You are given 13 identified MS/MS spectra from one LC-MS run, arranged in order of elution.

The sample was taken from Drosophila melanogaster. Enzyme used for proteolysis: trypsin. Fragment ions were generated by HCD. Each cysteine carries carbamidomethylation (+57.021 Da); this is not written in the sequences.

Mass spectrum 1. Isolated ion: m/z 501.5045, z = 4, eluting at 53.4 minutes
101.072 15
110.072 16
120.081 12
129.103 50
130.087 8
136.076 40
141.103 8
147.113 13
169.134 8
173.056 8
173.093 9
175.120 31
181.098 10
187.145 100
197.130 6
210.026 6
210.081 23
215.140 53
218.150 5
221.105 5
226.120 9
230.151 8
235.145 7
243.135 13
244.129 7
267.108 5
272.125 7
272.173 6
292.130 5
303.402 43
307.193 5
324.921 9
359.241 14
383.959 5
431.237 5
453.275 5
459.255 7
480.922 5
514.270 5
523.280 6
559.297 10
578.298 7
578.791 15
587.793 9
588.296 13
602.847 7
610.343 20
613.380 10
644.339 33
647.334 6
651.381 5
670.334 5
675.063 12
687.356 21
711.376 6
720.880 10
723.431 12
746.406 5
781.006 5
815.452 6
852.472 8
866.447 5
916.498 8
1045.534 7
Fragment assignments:
101.072  immonium Q
110.072  immonium H
136.076  immonium Y
173.056  b2
175.120  y1
244.129  a3
272.125  b3
359.241  y3
480.922  y13^3
610.343  y6
720.880  y13^2
723.431  y7
852.472  y8
866.447  y15^2
Candidates, best first: {"DGVYQHEHGKELGGHAIR": 0.90}
Share of listed intensity explained: 23%
Cleavages seen: 8 of 17
Precursor neutral mass: 2001.989 Da

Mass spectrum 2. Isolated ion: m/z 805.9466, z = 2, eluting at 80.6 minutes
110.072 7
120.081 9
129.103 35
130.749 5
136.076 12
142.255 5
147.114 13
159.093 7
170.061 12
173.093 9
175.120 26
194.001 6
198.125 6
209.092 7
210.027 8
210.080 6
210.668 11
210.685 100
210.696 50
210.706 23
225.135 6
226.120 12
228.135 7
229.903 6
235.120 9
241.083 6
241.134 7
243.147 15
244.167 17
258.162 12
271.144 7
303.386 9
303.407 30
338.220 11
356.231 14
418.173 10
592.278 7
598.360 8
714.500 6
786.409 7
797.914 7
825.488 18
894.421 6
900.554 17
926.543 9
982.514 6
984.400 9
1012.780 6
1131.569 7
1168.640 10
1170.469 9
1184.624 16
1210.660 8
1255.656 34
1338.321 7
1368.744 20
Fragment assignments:
129.103  y1-18
147.114  y1
225.135  b2-18
226.120  b2-17
228.135  int(GGL)
243.147  b2
338.220  b3-18
356.231  b3
598.360  y6
786.409  b7
825.488  y9
926.543  y10
1184.624  y12
1255.656  y13
1368.744  y14
Candidates, best first: {"NKLAEETGGLSGPPLK": 0.90}
Share of listed intensity explained: 30%
Cleavages seen: 7 of 15
Precursor neutral mass: 1609.879 Da

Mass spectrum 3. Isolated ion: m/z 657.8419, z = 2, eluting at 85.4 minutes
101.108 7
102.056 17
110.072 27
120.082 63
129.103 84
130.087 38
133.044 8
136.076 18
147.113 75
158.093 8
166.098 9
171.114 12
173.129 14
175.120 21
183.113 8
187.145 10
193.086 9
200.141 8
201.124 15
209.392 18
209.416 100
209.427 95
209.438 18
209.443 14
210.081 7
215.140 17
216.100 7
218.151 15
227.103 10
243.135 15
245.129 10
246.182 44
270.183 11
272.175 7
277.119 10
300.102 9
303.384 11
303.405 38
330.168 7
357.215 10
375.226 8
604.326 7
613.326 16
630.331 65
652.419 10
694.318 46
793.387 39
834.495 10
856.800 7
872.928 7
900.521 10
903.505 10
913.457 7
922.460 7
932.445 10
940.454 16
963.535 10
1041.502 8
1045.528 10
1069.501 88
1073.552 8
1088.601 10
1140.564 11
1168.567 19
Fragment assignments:
101.108  immonium K
102.056  immonium E
120.082  immonium F
129.103  y1-18
130.087  y1-17
136.076  immonium Y
147.113  y1
246.182  y2
357.215  y3-18
375.226  y3
694.318  b6
793.387  b7
940.454  b8
1041.502  a9
1069.501  b9
1140.564  y10-18
1168.567  b10
Candidates, best first: {"RTTYGDVFEVK": 0.98}
Share of listed intensity explained: 43%
Cleavages seen: 5 of 10
Precursor neutral mass: 1313.669 Da

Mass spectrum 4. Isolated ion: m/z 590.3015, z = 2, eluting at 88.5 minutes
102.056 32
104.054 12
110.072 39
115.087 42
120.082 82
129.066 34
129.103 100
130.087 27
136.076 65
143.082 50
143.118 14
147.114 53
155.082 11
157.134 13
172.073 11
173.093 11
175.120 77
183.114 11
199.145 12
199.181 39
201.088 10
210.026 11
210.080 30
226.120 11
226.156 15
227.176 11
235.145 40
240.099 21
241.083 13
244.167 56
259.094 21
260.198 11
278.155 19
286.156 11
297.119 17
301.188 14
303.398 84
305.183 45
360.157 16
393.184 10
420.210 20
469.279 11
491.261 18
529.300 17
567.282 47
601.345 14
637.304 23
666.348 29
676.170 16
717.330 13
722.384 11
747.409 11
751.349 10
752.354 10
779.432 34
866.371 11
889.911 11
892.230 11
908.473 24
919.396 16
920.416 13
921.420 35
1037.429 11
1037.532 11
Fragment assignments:
102.056  immonium E
115.087  a2
120.082  immonium F
129.103  y1-18
130.087  y1-17
143.082  b2
147.114  y1
420.210  y4
567.282  y5
666.348  y6
779.432  y7
908.473  y8
Candidates, best first: {"AAEELVFGTDK": 0.99}
Share of listed intensity explained: 33%
Cleavages seen: 7 of 10
Precursor neutral mass: 1178.588 Da

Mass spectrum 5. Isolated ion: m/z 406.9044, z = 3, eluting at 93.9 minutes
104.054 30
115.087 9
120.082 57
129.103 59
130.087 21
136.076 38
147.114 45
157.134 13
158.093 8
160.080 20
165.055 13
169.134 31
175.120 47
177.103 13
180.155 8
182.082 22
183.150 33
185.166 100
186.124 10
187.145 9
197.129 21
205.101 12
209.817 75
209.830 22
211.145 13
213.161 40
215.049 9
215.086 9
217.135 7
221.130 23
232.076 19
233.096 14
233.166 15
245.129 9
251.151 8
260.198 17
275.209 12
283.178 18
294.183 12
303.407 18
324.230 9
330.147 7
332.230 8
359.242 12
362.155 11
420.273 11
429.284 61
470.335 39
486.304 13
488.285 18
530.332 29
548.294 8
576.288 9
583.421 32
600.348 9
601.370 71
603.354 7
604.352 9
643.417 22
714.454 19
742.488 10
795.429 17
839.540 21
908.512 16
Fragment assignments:
104.054  immonium M
120.082  immonium F
129.103  y1-18
130.087  y1-17
147.114  y1
205.101  a2
215.086  b2-18
233.096  b2
275.209  y2
283.178  int(PGK)
332.230  y3
362.155  b3-18
420.273  y8^2
429.284  y4
530.332  y5
548.294  a5
576.288  b5
643.417  y6
742.488  y7
839.540  y8
Candidates, best first: {"MTFPVITPGKK": 0.99}
Share of listed intensity explained: 33%
Cleavages seen: 9 of 10
Precursor neutral mass: 1217.691 Da

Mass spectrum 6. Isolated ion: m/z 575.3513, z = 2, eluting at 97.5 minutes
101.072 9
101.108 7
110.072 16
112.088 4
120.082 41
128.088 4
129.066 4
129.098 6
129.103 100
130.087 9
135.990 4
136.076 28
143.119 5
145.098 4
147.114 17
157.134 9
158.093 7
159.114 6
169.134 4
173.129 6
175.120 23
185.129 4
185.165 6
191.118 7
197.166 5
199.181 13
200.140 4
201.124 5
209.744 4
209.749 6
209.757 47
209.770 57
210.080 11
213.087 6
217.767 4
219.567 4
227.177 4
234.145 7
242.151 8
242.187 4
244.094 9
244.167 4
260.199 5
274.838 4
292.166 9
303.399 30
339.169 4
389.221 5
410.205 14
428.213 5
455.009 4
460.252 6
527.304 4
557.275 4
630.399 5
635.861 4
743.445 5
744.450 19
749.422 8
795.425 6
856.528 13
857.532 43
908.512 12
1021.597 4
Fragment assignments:
101.108  a1
120.082  immonium F
129.103  y1-18
130.087  y1-17
147.114  y1
234.145  y2
242.187  b2
795.425  y7
908.512  y8
1021.597  y9
Candidates, best first: {"KLLTEAFLSK": 0.90}
Share of listed intensity explained: 28%
Cleavages seen: 5 of 9
Precursor neutral mass: 1148.688 Da

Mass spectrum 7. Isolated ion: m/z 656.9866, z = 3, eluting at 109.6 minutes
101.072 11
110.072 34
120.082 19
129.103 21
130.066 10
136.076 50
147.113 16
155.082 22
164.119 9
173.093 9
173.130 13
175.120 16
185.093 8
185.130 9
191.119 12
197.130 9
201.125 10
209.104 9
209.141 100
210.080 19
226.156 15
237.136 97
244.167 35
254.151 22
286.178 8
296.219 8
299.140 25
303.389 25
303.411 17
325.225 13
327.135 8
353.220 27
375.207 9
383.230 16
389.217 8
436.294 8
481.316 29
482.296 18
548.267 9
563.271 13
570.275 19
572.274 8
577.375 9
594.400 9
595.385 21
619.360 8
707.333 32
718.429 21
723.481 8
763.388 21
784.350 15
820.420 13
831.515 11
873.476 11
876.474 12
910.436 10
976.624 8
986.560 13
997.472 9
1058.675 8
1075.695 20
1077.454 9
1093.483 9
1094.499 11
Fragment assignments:
101.072  a1
129.103  y1-18
136.076  immonium Y
147.113  y1
226.156  y2-18
244.167  y2
375.207  y3
563.271  y5
763.388  y7
784.350  b7-17
876.474  y8
1093.483  b9
Candidates, best first: {"QAIRDCGYEISLGMMPK": 0.90}
Share of listed intensity explained: 20%
Cleavages seen: 6 of 16
Precursor neutral mass: 1967.938 Da

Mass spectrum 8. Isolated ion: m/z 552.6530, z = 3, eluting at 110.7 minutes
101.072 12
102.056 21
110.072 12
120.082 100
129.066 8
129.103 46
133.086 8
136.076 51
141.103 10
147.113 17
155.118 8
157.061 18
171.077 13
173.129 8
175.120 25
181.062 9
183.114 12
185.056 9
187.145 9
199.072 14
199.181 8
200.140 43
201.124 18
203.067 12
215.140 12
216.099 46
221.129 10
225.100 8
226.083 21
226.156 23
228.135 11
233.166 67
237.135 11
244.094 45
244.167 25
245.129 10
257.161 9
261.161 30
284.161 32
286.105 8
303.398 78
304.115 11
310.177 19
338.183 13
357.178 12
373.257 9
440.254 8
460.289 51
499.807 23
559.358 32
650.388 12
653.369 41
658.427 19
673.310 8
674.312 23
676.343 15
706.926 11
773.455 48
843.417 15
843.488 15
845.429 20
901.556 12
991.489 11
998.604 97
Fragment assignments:
102.056  immonium E
175.120  y1
216.099  a2
226.083  b2-18
244.094  b2
257.161  y2-17
357.178  b3
373.257  y3
440.254  int(PKDV)
460.289  y4
499.807  y9^2
559.358  y5
650.388  y12^2
658.427  y6
706.926  y13^2
773.455  y7
901.556  y8
998.604  y9
Candidates, best first: {"NELSTLPKDVVSVVR": 0.99}
Share of listed intensity explained: 34%
Cleavages seen: 10 of 14
Precursor neutral mass: 1654.937 Da

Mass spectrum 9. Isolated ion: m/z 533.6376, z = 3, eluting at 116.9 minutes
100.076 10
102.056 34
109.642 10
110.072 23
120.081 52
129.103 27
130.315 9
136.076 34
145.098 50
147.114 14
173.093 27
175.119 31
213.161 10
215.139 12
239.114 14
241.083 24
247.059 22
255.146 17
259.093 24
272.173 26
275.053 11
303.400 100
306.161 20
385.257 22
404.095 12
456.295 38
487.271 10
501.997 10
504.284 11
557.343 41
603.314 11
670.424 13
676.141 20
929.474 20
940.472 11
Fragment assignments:
102.056  immonium E
110.072  immonium H
136.076  immonium Y
145.098  a2
173.093  b2
175.119  y1
215.139  int(LT)
239.114  int(TH)
255.146  y2-17
272.173  y2
385.257  y3
456.295  y4
557.343  y5
670.424  y6
929.474  b8
Candidates, best first: {"TALTHYLEITAIPR": 0.99}
Share of listed intensity explained: 49%
Cleavages seen: 7 of 13
Precursor neutral mass: 1597.891 Da

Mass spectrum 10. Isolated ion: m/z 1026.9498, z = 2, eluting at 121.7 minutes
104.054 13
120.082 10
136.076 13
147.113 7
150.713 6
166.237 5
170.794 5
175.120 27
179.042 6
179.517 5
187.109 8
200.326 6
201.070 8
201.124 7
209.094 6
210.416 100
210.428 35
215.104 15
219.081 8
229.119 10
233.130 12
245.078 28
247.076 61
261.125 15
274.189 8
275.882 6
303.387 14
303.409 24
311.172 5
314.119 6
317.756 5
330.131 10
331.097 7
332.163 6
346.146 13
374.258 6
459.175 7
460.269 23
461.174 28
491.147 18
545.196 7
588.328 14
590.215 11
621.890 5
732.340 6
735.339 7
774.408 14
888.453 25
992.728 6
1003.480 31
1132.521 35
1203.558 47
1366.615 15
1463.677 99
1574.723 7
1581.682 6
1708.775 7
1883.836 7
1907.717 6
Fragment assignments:
104.054  immonium M
136.076  immonium Y
175.120  y1
187.109  int(DV-28)
215.104  int(DV)
219.081  a2
233.130  int(PY-28)
245.078  int(DE)
247.076  b2
261.125  int(PY)
274.189  y2
330.131  int(DVD)
332.163  int(PYA)
346.146  b3
459.175  int(DVDE)
460.269  y3
461.174  b4
588.328  y4
590.215  b5
732.340  y11^2
774.408  y5
888.453  y6
1003.480  y7
1132.521  y8
1203.558  y9
1366.615  y10
1463.677  y11
1574.723  y12-18
Candidates, best first: {"MDVDEPYAEDNWQWVR": 0.99}
Share of listed intensity explained: 63%
Cleavages seen: 14 of 15
Precursor neutral mass: 2051.885 Da

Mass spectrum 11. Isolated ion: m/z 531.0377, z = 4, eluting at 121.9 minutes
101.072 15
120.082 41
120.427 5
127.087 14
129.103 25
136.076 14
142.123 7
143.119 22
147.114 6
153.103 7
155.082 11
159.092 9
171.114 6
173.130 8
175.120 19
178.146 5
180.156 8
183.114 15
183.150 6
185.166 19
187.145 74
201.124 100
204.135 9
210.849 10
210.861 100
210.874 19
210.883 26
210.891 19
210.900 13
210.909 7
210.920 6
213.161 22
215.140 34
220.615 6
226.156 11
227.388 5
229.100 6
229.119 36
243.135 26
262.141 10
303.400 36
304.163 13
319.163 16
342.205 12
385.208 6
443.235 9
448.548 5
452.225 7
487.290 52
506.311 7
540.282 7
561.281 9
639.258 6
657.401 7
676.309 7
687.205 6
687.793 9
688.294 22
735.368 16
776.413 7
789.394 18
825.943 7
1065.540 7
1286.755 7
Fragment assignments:
101.072  immonium Q
129.103  y1-18
147.114  y1
201.124  a2
229.119  b2
262.141  y2
342.205  b3
487.290  y4
657.401  y6
776.413  y15^2
825.943  y16^2
Candidates, best first: {"DLLEVADTLGHATQAVPKDK": 0.90}
Share of listed intensity explained: 25%
Cleavages seen: 8 of 19
Precursor neutral mass: 2120.122 Da

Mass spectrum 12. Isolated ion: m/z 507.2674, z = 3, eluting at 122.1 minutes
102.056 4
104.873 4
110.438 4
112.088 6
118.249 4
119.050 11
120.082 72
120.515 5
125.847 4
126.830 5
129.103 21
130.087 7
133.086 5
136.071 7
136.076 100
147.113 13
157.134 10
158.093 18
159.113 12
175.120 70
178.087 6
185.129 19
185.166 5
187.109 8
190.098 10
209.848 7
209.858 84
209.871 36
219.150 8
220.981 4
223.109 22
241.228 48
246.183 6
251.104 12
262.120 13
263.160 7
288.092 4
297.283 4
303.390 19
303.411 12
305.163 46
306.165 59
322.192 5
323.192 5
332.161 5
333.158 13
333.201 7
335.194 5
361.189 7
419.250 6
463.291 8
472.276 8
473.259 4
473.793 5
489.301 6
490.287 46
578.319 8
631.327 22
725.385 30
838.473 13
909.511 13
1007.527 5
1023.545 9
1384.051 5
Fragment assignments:
120.082  immonium F
129.103  y1-18
130.087  y1-17
136.076  immonium Y
147.113  y1
223.109  a2
251.104  b2
332.161  b3-18
333.158  int(FNA)
335.194  y3
361.189  int(VFN)
463.291  y4
578.319  y5
725.385  y6
838.473  y7
909.511  y8
1023.545  y9
Candidates, best first: {"YSVFNAIFDKTSK": 0.99}
Share of listed intensity explained: 34%
Cleavages seen: 9 of 12
Precursor neutral mass: 1518.780 Da

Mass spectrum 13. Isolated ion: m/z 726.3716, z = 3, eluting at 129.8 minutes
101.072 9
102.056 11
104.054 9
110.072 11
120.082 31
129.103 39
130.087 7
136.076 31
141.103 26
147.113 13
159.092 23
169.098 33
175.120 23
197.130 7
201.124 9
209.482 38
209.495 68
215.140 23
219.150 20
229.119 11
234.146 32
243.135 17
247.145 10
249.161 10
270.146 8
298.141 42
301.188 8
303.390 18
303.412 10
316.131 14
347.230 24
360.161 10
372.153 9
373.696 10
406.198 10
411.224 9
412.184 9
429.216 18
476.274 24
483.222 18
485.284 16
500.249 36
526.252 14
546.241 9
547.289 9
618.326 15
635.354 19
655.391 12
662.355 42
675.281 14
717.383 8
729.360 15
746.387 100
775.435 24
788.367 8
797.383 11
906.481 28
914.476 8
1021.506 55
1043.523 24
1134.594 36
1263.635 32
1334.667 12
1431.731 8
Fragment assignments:
101.072  immonium Q
102.056  immonium E
104.054  immonium M
120.082  immonium F
129.103  y1-18
130.087  y1-17
141.103  int(PA-28)
147.113  y1
159.092  immonium W
169.098  int(PA)
201.124  int(IS)
215.140  int(EI-28)
219.150  a2
229.119  int(ID)
234.146  y2
243.135  int(EI)
247.145  b2
298.141  int(PAE)
316.131  int(WE)
347.230  y3
360.161  int(IDM)
372.153  int(GDAQ)
373.696  b7^2
411.224  int(PAEI)
412.184  int(DAQP)
429.216  int(LWE)
476.274  y4
526.252  int(PAEID)
546.241  int(DMLW)
547.289  b5
618.326  b6
662.355  y5
729.360  b7-17
746.387  b7
775.435  y6
906.481  y7
914.476  b9
1021.506  y8
1043.523  b10
1134.594  y9
1263.635  y10
1334.667  y11
1431.731  y12
Candidates, best first: {"FVKGDAQPAEIDMLWEISK": 0.99}
Share of listed intensity explained: 71%
Cleavages seen: 15 of 18
Precursor neutral mass: 2176.093 Da